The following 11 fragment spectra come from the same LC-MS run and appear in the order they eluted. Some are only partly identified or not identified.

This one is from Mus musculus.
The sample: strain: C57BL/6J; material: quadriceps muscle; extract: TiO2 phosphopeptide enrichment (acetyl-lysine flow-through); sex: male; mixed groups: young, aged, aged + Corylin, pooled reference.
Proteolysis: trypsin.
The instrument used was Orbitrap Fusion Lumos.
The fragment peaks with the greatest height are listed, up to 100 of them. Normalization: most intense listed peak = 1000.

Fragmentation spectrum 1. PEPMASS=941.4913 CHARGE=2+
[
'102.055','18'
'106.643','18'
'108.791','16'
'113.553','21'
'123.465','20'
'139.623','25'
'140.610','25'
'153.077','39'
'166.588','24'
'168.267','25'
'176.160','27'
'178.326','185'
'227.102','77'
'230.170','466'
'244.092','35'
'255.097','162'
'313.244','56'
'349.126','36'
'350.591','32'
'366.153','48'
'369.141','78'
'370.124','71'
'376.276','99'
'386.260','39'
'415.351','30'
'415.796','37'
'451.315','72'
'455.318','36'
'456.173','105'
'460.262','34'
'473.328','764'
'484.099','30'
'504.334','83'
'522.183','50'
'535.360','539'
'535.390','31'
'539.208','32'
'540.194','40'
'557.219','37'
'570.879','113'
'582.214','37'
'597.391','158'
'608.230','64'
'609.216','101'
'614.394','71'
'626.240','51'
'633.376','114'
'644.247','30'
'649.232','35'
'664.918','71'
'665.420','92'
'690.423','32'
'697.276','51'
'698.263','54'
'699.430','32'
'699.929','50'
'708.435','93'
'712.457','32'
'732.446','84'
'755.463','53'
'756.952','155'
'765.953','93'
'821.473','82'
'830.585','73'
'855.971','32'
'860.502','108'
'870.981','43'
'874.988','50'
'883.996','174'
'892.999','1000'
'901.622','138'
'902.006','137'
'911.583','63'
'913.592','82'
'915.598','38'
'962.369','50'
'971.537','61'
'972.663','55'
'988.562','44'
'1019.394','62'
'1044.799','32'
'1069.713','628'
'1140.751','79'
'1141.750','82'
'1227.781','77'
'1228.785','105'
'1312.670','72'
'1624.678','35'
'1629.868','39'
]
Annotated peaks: E immonium at 102.055 | whole tag at 230.170 | b2-H2O at 255.097 | b3-H2O at 369.141 | b3-NH3 at 370.124 | y1 at 376.276 | y2-H2O at 455.318 | b4-H3PO4 at 456.173 | y2 at 473.328 | y6++ at 535.360 | b5-H3PO4 at 557.219 | y7++ at 570.879 | internal PAAK(+229.16) at 597.391 | y8++ at 614.394 | b6-H3PO4 at 644.247 | y9++ at 664.918 | y9++ iso1 at 665.420 | y10-H3PO4++ at 699.430 | y10-H3PO4++ iso1 at 699.929 | y3 at 830.585 | y4 at 901.622 | y5 at 972.663 | y6 at 1069.713 | y7 at 1140.751 | y7 iso1 at 1141.750 | y8 at 1227.781 | y8 iso1 at 1228.785
Interpretation: (+42.01)-TENS(+79.97)TSAPAAK(+229.16)PK(+229.16) (confidence 55%); or (+42.01)-T(+79.97)ENSTSAPAAK(+229.16)PK(+229.16) (confidence 40%)
Positional isomers that this scan does not fully resolve.
Precursor neutral mass: 1880.968 Da

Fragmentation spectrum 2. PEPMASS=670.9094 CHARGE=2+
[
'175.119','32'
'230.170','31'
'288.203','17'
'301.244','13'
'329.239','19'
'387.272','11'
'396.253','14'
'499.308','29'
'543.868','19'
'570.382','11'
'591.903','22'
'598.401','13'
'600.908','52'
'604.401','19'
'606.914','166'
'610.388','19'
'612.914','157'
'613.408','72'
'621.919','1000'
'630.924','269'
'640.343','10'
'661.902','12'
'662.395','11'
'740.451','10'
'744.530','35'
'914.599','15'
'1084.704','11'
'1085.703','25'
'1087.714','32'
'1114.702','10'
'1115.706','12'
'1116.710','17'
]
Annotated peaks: y1 at 175.119 | whole tag at 230.170 | y2 at 288.203 | a1 at 301.244 | b1 at 329.239 | y3 at 387.272 | b3-H3PO4 at 499.308 | precursor-H3PO4++ at 621.919 | precursor-H2O++ at 661.902 | precursor-NH3++ at 662.395 | y4 at 744.530 | y6-H3PO4 at 914.599
Interpretation: (+229.16)-VS(+79.97)TK(+229.16)VIR (confidence 60%); or (+229.16)-VST(+79.97)K(+229.16)VIR (confidence 35%)
Positional isomers that this scan does not fully resolve.
Precursor neutral mass: 1339.804 Da

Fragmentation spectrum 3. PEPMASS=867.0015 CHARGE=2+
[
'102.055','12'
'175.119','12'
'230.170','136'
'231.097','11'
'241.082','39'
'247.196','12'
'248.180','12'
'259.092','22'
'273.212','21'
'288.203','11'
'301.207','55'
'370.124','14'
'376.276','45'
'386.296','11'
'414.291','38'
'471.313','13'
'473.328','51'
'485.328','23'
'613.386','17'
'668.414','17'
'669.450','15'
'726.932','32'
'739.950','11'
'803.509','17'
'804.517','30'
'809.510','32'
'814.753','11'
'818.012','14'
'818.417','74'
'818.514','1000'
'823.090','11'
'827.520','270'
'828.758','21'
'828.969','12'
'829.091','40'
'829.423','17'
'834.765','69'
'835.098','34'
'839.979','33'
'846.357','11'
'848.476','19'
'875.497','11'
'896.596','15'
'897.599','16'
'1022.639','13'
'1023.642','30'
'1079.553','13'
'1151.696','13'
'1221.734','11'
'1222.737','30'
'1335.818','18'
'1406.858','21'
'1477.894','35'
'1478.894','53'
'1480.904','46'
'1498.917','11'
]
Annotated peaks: whole tag at 230.170 | a1 at 273.212 | b1 at 301.207 | y1 at 376.276 | a2 at 386.296 | b2 at 414.291 | b3 at 485.328 | b4 at 613.386 | precursor-H3PO4++ at 818.012 | y3 at 896.596 | y3 iso1 at 897.599 | y5-H3PO4 at 1022.639 | y7-H3PO4 at 1221.734
Interpretation: (+229.16)-AIAQGS(+79.97)K(+229.16)YK(+229.16) (confidence 90%)
PTMs: a TMT 6/10/11-plex tag on the N-terminus, phosphorylation on S6, a TMT 6/10/11-plex tag on K7 and a TMT 6/10/11-plex tag on K9
Formula: C67[13C]12H133N15[15N]3O22P
Mass error: -0.5 ppm
Share of listed intensity explained: 16%
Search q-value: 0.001
Precursor neutral mass: 1731.988 Da

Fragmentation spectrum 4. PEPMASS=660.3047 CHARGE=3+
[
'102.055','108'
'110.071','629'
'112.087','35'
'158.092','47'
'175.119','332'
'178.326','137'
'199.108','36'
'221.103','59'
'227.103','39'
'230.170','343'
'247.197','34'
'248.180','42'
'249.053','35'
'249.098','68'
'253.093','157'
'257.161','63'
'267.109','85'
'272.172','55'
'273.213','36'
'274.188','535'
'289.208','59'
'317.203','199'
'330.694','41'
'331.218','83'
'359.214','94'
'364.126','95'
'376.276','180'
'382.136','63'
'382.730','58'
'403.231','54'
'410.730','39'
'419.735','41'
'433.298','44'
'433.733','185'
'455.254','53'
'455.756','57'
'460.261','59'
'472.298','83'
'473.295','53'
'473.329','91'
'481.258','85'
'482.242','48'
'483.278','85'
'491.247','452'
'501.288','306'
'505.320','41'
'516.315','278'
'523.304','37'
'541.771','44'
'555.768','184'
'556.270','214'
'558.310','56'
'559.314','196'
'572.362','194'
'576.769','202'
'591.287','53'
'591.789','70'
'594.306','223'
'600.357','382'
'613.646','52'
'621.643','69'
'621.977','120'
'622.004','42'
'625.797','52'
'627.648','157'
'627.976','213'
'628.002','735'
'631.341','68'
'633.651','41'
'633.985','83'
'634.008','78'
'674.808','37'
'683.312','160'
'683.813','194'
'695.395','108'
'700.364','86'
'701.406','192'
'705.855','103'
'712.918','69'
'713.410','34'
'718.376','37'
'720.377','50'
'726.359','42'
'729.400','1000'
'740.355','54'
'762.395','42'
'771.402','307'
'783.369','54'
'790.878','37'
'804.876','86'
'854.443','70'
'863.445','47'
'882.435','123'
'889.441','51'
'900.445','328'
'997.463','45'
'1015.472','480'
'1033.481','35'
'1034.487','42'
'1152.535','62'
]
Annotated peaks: E immonium at 102.055 | H immonium at 110.071 | R-NH3 immonium at 112.087 | y1-NH3 at 158.092 | y1 at 175.119 | whole tag at 230.170 | internal EH-H2O at 249.098 | internal HD at 253.093 | y2-NH3 at 257.161 | internal EH at 267.109 | y2 at 274.188 | a1 at 289.208 | b1 at 317.203 | internal EHD-H2O at 364.126 | internal EHD at 382.136 | y3 at 403.231 | b6++ at 433.733 | a3 at 473.295 | b7-H2O++ at 482.242 | b3-H2O at 483.278 | b7++ at 491.247 | b3 at 501.288 | y4 at 516.315 | b8++ at 555.768 | b8++ iso1 at 556.270 | a4 at 572.362 | y10-H3PO4++ at 576.769 | b9++ at 591.287 | b9++ iso1 at 591.789 | b4 at 600.357 | b10-H3PO4++ at 625.797 | precursor-H3PO4+++ at 627.648 | y5 at 631.341 | b11-H3PO4++ at 683.312 | b11-H3PO4++ iso1 at 683.813 | y6-H3PO4 at 700.364 | a5 at 701.406 | b5 at 729.400 | y7-H3PO4 at 771.402 | y8-H3PO4 at 900.445 | y9-H3PO4 at 1015.472 | y10-H3PO4 at 1152.535
Interpretation: (+229.16)-SPSVEHDEAS(+79.97)DLEVR (confidence 99%)
PTMs: a TMT 6/10/11-plex tag on the N-terminus and phosphorylation on S10
Formula: C76[13C]4H129N21[15N]O34P
Mass error: +2.0 ppm
Share of listed intensity explained: 65%
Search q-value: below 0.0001
Precursor neutral mass: 1977.892 Da

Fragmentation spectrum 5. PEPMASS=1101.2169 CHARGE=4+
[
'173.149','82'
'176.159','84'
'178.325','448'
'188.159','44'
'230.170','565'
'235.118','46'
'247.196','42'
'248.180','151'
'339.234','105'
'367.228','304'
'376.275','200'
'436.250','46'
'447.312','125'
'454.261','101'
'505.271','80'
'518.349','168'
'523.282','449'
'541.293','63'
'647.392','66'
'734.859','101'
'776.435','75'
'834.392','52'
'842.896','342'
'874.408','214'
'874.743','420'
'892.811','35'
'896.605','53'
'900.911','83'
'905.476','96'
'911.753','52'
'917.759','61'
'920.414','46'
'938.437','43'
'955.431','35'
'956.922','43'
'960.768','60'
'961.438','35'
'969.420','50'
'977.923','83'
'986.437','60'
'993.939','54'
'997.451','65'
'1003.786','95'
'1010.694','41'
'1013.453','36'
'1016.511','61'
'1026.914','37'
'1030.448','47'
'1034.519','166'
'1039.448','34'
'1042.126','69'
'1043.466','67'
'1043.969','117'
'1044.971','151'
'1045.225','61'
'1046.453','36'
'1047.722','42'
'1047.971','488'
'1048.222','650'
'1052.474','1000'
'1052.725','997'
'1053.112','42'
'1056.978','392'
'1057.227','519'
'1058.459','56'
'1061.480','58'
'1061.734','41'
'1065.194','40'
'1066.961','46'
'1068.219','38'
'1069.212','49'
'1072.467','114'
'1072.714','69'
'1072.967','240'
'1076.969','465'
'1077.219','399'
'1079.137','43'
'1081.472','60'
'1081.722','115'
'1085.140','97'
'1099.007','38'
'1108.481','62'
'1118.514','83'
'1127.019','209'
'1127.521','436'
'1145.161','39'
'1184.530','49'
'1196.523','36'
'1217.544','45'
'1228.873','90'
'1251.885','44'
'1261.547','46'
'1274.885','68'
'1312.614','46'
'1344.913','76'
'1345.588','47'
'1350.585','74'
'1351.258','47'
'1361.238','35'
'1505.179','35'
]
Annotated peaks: whole tag at 230.170 | a1 at 339.234 | b1 at 367.228 | y1 at 376.275 | b2-H2O at 436.250 | y2 at 447.312 | b2 at 454.261 | y3 at 518.349 | b3-H3PO4 at 523.282 | y4 at 647.392 | y10++ at 734.859 | y5 at 776.435 | y12++ at 842.896 | y21+++ at 874.408 | y21+++ iso1 at 874.743 | y6 at 905.476 | y7-H2O at 1016.511 | y7 at 1034.519 | y18-NH3++ at 1118.514 | y18++ at 1127.019 | y18++ iso1 at 1127.521 | y19++ at 1184.530 | y9 at 1312.614
Interpretation: (+229.16)-HSS(+79.97)PHQS(+79.97)EDEEEPRDGPLGEDSERYDEEEEAAK(+229.16) (confidence 90%)
PTMs: a TMT 6/10/11-plex tag on the N-terminus, phosphorylation on S3, phosphorylation on S7 and a TMT 6/10/11-plex tag on K33
Formula: C169[13C]8H269N47[15N]2O78P2
Mass error: +2.5 ppm
Share of listed intensity explained: 32%
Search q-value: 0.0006
Precursor neutral mass: 4400.838 Da

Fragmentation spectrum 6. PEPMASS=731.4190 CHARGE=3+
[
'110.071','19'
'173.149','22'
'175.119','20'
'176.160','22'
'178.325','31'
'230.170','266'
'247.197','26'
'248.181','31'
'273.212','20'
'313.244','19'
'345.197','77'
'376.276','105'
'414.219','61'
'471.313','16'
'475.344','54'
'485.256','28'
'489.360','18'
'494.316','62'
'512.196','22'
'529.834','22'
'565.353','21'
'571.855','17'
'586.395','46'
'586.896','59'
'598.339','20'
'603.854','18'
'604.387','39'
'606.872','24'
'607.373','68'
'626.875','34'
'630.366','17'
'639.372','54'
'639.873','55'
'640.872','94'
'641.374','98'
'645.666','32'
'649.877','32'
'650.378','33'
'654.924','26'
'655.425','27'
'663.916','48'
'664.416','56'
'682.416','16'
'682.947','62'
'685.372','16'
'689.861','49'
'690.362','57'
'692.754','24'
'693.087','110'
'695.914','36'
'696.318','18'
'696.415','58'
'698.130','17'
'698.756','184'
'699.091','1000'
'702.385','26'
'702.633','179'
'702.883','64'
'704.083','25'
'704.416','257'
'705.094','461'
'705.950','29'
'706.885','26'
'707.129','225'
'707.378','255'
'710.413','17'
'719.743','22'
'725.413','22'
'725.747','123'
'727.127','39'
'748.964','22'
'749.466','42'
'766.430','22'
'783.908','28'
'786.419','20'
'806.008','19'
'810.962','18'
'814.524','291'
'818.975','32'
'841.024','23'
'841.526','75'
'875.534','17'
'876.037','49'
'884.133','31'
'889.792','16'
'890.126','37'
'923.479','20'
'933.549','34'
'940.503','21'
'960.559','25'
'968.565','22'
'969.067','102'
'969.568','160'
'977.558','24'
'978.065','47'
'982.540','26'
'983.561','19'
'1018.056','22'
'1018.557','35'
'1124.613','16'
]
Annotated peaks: H immonium at 110.071 | whole tag at 230.170 | b1 at 345.197 | y1 at 376.276 | b2-H3PO4 at 414.219 | y2 at 475.344 | b3-H3PO4 at 485.256 | b2 at 512.196 | y6++ at 586.395 | y6++ iso1 at 586.896 | b4-H3PO4 at 598.339 | y3 at 604.387 | b8-H3PO4++ at 640.872 | b8-H3PO4++ iso1 at 641.374 | y7++ at 654.924 | y7++ iso1 at 655.425 | b5-H3PO4 at 685.372 | b8++ at 689.861 | b8++ iso1 at 690.362 | b4 at 696.318 | precursor-H3PO4+++ at 698.756 | precursor-H2O+++ at 725.413 | y9++ at 748.964 | b6-H3PO4 at 786.419 | y5 at 814.524 | y11++ at 841.024 | y12-H3PO4++ at 875.534 | b7-H3PO4 at 923.479
Interpretation: (+229.16)-DS(+79.97)ALSTHK(+229.16)PIEVK(+229.16) (confidence 90%)
PTMs: a TMT 6/10/11-plex tag on the N-terminus, phosphorylation on S2, a TMT 6/10/11-plex tag on K8 and a TMT 6/10/11-plex tag on K13
Formula: C86[13C]12H166N20[15N]3O30P
Mass error: +5.9 ppm
Share of listed intensity explained: 27%
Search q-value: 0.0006
Precursor neutral mass: 2191.235 Da

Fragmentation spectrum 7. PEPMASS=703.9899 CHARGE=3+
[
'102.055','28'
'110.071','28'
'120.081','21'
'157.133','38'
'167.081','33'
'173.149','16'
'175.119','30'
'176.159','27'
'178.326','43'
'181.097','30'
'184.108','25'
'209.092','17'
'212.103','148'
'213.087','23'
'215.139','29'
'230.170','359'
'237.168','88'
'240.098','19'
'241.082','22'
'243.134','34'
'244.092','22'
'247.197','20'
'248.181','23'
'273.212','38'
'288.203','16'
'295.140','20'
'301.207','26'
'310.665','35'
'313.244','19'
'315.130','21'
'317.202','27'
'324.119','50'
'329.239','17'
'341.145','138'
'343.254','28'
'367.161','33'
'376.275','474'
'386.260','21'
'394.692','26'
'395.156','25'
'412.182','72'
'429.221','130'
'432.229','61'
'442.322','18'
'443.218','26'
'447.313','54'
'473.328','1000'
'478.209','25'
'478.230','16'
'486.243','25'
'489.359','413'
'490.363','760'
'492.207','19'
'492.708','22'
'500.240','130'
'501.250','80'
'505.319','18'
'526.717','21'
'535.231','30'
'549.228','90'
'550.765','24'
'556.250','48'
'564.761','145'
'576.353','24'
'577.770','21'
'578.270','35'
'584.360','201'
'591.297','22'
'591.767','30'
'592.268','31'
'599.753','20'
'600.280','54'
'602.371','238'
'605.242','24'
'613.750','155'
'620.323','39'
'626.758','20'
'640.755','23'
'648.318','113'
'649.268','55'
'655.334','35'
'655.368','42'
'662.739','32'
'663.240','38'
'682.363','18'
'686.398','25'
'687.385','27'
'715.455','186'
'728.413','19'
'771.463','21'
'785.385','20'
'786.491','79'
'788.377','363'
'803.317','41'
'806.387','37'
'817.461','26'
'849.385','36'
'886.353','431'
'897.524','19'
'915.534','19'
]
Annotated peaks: E immonium at 102.055 | F immonium at 120.081 | whole tag at 230.170 | y2++ at 237.168 | internal NEA at 315.130 | b1 at 317.202 | internal PNE at 341.145 | y1 at 376.275 | internal PNEA at 412.182 | b2 at 432.229 | y2 at 473.328 | b3-H3PO4 at 501.250 | y3-H2O at 584.360 | y3 at 602.371 | b4-H3PO4 at 648.318 | y4 at 715.455 | y5 at 786.491 | b5 at 803.317 | b6-H3PO4 at 886.353 | y6-H2O at 897.524 | y6 at 915.534
Interpretation: (+229.16)-SDS(+79.97)FGT(+79.97)PNEAIEPK(+229.16) (confidence 99%)
PTMs: a TMT 6/10/11-plex tag on the N-terminus, phosphorylation on S3, phosphorylation on T6 and a TMT 6/10/11-plex tag on K14
Formula: C80[13C]8H140N18[15N]2O35P2
Mass error: +0.2 ppm
Share of listed intensity explained: 46%
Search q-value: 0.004
Precursor neutral mass: 2108.948 Da

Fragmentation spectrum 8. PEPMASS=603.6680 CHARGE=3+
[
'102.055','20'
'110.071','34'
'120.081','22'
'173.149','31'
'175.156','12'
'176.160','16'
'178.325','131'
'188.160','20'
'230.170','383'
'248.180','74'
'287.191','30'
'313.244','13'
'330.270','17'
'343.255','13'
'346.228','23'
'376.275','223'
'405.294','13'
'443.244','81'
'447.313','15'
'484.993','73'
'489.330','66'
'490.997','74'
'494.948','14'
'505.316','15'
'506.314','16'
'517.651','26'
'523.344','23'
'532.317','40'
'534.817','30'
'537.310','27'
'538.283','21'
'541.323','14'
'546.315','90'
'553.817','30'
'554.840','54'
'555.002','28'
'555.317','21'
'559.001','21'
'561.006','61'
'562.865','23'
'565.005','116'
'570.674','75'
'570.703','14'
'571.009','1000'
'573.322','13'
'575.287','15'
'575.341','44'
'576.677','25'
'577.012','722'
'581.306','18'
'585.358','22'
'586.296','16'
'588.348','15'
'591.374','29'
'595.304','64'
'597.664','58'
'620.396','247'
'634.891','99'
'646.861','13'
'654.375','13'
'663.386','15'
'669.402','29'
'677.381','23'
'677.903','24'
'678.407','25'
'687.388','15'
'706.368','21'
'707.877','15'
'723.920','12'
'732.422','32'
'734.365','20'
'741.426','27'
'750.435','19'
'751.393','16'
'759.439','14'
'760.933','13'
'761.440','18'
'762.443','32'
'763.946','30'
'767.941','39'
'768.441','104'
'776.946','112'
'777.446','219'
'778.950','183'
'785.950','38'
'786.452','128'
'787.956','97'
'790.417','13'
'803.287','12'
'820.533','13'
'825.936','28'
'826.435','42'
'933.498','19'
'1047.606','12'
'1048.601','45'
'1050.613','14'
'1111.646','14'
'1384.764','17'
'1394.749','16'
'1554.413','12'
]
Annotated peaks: F immonium at 120.081 | whole tag at 230.170 | b1 at 287.191 | a2 at 346.228 | y1 at 376.275 | b3-H3PO4 at 443.244 | y4++ at 489.330 | y2-NH3 at 506.314 | y2 at 523.344 | b7-H3PO4++ at 546.315 | y5++ at 562.865 | precursor-H3PO4+++ at 571.009 | b7-H2O++ at 586.296 | y6++ at 591.374 | b7++ at 595.304 | precursor-H2O+++ at 597.664 | y3 at 620.396 | y7++ at 634.891 | y8-H3PO4++ at 669.402 | b6-H3PO4 at 734.365
Interpretation: (+229.16)-GSS(+79.97)SGFK(+229.16)PFK(+229.16) (confidence 60%); or (+229.16)-GS(+79.97)SSGFK(+229.16)PFK(+229.16) (confidence 35%)
Positional isomers that this scan does not fully resolve.
Precursor neutral mass: 1807.982 Da

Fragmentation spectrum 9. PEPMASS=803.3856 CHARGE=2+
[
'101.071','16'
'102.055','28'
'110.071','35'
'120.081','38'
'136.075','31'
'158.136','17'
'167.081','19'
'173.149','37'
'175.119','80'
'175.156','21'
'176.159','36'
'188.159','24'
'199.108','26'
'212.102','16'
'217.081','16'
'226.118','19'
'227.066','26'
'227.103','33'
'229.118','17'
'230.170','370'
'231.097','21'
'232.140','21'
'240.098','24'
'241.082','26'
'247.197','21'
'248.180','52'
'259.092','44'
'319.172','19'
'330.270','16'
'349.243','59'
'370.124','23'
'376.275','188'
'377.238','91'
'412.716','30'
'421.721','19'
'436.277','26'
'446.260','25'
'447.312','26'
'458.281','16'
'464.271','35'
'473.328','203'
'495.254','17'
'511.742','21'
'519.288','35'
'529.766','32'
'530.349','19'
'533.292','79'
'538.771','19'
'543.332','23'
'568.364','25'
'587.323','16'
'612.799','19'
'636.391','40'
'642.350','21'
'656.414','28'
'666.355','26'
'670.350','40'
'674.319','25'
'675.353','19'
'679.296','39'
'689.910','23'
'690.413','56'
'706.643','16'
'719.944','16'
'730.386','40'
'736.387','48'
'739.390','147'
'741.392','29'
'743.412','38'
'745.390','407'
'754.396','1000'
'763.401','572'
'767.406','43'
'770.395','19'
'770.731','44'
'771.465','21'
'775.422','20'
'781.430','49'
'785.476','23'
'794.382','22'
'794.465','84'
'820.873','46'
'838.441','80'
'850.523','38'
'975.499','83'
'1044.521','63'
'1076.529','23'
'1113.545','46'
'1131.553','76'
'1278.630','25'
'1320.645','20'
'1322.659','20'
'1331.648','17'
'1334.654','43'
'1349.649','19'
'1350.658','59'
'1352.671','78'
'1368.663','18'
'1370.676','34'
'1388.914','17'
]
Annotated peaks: H immonium at 110.071 | F immonium at 120.081 | y1 at 175.119 | whole tag at 230.170 | y2 at 232.140 | y3 at 319.172 | a1 at 349.243 | b1 at 377.238 | b6-H3PO4++ at 421.721 | a2 at 436.277 | b2-H2O at 446.260 | b2 at 464.271 | b7-H3PO4++ at 495.254 | y5 at 519.288 | b3-H3PO4 at 533.292 | b8-H3PO4++ at 538.771 | y6 at 666.355 | b4-H3PO4 at 670.350 | b5-H3PO4 at 741.392 | precursor-H3PO4++ at 754.396 | y7 at 767.406 | precursor-H2O++ at 794.382 | y8 at 838.441 | y9 at 975.499 | y10-H3PO4 at 1044.521 | b8-H3PO4 at 1076.529 | y11-H3PO4 at 1131.553
Interpretation: (+229.16)-FSS(+79.97)HATFSLSGR (confidence 95%)
PTMs: a TMT 6/10/11-plex tag on the N-terminus and phosphorylation on S3
Formula: C65[13C]4H106N18[15N]O23P
Mass error: +1.0 ppm
Share of listed intensity explained: 41%
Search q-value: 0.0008
Precursor neutral mass: 1604.757 Da

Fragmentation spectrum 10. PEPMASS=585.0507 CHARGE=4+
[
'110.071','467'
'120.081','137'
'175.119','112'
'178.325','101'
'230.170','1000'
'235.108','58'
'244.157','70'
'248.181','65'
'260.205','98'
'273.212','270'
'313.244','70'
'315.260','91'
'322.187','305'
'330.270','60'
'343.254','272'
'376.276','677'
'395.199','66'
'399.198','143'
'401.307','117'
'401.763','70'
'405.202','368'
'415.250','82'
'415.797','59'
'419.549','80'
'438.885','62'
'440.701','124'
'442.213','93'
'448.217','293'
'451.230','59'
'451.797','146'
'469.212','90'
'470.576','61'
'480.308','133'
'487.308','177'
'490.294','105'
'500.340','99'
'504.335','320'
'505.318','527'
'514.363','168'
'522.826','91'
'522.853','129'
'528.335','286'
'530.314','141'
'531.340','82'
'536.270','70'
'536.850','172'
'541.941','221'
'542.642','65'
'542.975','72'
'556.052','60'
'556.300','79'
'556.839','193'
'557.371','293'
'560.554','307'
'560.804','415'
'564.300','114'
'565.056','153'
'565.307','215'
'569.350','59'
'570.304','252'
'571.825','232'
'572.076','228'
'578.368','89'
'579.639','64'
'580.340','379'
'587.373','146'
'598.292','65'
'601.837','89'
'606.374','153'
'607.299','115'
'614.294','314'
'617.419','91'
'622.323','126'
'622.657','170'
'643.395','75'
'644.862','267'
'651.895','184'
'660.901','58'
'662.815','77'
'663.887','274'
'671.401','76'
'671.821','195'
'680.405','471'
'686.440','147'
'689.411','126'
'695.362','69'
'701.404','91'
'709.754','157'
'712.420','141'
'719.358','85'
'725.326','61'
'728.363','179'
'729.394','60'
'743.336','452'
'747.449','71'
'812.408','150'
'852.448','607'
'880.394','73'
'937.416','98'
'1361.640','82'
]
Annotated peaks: H immonium at 110.071 | F immonium at 120.081 | y1 at 175.119 | whole tag at 230.170 | y2 at 322.187 | y6++ at 440.701 | y3 at 451.230 | b4-H3PO4++ at 451.797 | y7++ at 469.212 | b5-H3PO4++ at 480.308 | b6-H3PO4++ at 536.850 | precursor-H3PO4++++ at 560.554 | precursor-H3PO4++++ iso1 at 560.804 | b7-H3PO4++ at 587.373 | y4 at 614.294 | b8-H3PO4++ at 651.895 | b9-H3PO4++ at 680.405 | y5-H2O at 725.326 | b9++ at 729.394 | y5 at 743.336 | y6 at 880.394 | y7 at 937.416
Interpretation: (+229.16)-FK(+229.16)VS(+79.97)GLTEGHEYEFR (confidence 99%)
PTMs: a TMT 6/10/11-plex tag on the N-terminus, a TMT 6/10/11-plex tag on K2 and phosphorylation on S4
Formula: C98[13C]8H160N23[15N]2O32P
Mass error: +5.5 ppm
Share of listed intensity explained: 31%
Precursor neutral mass: 2336.174 Da

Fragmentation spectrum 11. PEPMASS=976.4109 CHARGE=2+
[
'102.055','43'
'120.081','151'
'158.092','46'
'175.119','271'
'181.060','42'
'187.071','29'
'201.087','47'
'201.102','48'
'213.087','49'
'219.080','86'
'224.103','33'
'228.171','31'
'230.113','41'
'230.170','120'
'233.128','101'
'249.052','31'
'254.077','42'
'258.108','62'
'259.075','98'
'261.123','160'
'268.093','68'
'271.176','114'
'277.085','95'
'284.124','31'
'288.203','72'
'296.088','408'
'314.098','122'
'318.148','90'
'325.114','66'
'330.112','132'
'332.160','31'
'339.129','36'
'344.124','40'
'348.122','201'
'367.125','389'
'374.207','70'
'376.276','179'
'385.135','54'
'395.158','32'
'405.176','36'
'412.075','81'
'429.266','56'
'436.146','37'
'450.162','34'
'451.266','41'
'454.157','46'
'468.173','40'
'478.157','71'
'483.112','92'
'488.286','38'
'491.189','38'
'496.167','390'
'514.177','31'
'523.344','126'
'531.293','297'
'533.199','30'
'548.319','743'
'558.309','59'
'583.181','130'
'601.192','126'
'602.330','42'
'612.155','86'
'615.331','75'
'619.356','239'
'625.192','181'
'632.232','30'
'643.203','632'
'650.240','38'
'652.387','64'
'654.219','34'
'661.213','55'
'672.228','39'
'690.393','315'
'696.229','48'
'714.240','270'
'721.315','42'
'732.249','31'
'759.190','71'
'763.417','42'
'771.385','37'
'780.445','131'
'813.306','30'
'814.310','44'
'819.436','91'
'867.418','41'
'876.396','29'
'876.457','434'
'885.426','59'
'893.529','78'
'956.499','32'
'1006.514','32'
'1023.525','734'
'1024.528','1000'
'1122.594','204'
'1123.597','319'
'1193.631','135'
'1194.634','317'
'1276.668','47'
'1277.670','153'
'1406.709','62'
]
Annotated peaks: a1 at 102.055 | F immonium at 120.081 | y1-NH3 at 158.092 | y1 at 175.119 | internal GEA at 258.108 | y2-NH3 at 271.176 | y2 at 288.203 | b3-H3PO4 at 314.098 | internal M(+15.99)AV at 318.148 | internal AEM(+15.99)-H2O at 330.112 | internal APY at 332.160 | internal AEM(+15.99) at 348.122 | internal PYL at 374.207 | b4-H3PO4 at 385.135 | internal FGEA at 405.176 | b3 at 412.075 | y3 at 451.266 | b4 at 483.112 | b5-H3PO4 at 514.177 | y4-NH3 at 531.293 | y4 at 548.319 | y5-NH3 at 602.330 | b5 at 612.155 | y5 at 619.356 | b6-H3PO4 at 661.213 | y6 at 690.393 | b7-H3PO4 at 732.249 | b6 at 759.190 | y7 at 819.436 | y8 at 876.457 | y9 at 1023.525 | y10 at 1122.594 | y11 at 1193.631 | y12-CH4SO at 1276.668
Interpretation: (+42.01)-SS(+79.97)DAEM(+15.99)AVFGEAAPYLR (confidence 55%); or (+42.01)-S(+79.97)SDAEM(+15.99)AVFGEAAPYLR (confidence 40%)
Positional isomers that this scan does not fully resolve.
Precursor neutral mass: 1950.807 Da